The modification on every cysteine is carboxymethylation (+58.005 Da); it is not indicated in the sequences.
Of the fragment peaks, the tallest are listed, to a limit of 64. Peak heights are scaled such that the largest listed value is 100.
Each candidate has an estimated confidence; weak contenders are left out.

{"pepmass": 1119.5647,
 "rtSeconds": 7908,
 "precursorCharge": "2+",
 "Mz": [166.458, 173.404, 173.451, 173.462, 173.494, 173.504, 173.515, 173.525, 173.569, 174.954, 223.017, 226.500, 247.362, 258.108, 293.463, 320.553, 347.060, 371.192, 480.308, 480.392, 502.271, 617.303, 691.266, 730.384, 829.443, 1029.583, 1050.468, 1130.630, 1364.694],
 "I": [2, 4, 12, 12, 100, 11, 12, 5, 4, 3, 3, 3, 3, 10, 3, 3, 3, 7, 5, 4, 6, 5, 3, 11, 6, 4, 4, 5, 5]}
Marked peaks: 258.108: b3, 371.192: b4, 502.271: y4, 617.303: y5, 730.384: y6, 829.443: y7, 1029.583: y9, 1130.630: y10, 1364.694: y12
Sequences that fit:
- DAAIIDSTSSFTSLVLDNVNR [highly likely, 90%]
Modifications: none | Error: -1.2 ppm

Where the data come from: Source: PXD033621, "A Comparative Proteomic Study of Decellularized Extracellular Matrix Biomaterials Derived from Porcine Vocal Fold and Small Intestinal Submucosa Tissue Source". Species of origin: Sus scrofa. The protease here was trypsin. What were the spectra measured on? Orbitrap Fusion.